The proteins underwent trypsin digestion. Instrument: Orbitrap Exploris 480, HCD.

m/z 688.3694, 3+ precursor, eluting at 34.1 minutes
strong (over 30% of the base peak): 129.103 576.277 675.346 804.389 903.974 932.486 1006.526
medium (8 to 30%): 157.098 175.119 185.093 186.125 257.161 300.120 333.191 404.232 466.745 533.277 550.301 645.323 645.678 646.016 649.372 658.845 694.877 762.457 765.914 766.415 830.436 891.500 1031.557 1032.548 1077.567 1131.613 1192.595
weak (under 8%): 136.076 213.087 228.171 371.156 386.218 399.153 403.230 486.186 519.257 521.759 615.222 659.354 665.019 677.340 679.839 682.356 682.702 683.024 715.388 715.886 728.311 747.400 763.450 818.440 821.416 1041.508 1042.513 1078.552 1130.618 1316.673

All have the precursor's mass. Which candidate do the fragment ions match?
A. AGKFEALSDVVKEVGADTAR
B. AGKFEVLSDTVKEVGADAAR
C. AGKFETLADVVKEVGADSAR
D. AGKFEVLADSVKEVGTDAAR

Chosen: C (AGKFETLADVVKEVGADSAR).

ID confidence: 0.99
Annotation: 175.119 [y1], 333.191 [y3], 519.257 [y5], 576.277 [y6], 675.346 [y7], 804.389 [y8], 932.486 [y9], 466.745 [y9 2+], 1031.557 [y10], 1130.618 [y11], 1316.673 [y13], 658.845 [y13 2+], 715.388 [y14 2+], 765.914 [y15 2+], 830.436 [y16 2+], 903.974 [y17 2+], 645.678 [y18 3+], 257.161 [b3], 404.232 [b4], 533.277 [b5], 747.400 [b7], 818.440 [b8], 1032.548 [b10], 1131.613 [b11], 694.877 [b13 2+], 821.416 [y16-H2O 2+], 386.218 [b4-H2O], 682.356 [p-H2O 3+], 682.702 [p-NH3 3+], 129.103 [internal-VG-CO], 157.098 [internal-VG], 186.125 [internal-GK], 228.171 [internal-VK], 646.016 [y18 3+ isotope], 715.886 [y14 2+ isotope], 766.415 [y15 2+ isotope]
Likely co-fragmented peptide: SPDADELVFLDR, charge 2, m/z 688.84; its peaks: 185.093 [b2], 300.120 [b3], 371.156 [b4], 403.230 [y3], 486.186 [b5], 550.301 [y4], 649.372 [y5], 728.311 [b7], 762.457 [y6], 891.500 [y7], 1006.526 [y8], 1077.567 [y9], 1192.595 [y10]